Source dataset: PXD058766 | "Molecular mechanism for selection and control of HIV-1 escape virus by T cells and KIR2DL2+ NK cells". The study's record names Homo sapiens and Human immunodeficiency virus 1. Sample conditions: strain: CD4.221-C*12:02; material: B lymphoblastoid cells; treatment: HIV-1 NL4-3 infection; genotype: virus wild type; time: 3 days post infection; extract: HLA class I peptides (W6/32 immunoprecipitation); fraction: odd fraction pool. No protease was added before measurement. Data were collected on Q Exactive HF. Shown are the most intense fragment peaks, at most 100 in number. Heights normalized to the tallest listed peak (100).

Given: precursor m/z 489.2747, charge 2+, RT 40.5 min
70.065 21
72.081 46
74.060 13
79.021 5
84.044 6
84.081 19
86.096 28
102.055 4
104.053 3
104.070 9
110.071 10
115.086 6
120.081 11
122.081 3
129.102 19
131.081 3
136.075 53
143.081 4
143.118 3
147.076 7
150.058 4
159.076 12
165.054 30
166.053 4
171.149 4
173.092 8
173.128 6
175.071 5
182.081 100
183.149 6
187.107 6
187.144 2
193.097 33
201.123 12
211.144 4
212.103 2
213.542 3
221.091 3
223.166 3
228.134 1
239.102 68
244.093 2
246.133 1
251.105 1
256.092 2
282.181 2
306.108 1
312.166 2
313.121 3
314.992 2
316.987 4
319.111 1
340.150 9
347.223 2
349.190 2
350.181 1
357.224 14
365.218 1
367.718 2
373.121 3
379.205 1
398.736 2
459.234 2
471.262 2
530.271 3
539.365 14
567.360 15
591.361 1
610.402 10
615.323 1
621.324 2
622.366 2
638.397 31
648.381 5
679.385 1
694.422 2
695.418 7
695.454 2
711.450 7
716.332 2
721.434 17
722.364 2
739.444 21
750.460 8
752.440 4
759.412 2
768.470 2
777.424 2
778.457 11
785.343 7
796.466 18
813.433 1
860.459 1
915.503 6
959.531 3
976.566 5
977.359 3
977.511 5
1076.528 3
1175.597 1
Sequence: VTRPIATGY (confident, 99%)
Modified residues: none
Formula: C44H72N12O13
Theoretical neutral mass: 976.5342 Da
Error: +0.7 ppm
Matched intensity: 64%
Taxon: Homo sapiens
Precursor neutral mass: 976.535 Da
Residues whose order the peaks leave open: V1-T2, P4-I5
Peak annotations: y1 at 182.081, y2 at 239.102, immonium Y at 136.075, immonium V at 72.081, b6 at 638.397, immonium L/I at 86.096, b7 at 739.444, immonium P at 70.065, b8 at 796.466, b7-H2O at 721.434, b5 at 567.360, b3 at 357.224, a5 at 539.365, immonium T at 74.060, internal TG at 159.076, b2 at 201.123, b8-H2O at 778.457, a6 at 610.402, y3 at 340.150, internal AT at 173.092, a7 at 711.450, a2 at 173.128, internal PI-CO at 183.149, internal PI at 211.144, internal TG-CO at 131.081, y2-H2O at 221.091, y7 at 777.424, a8 at 768.470, internal PIA at 282.181, b8 2+ at 398.736, y6 at 621.324, y7-H2O at 759.412, y8-H2O at 860.459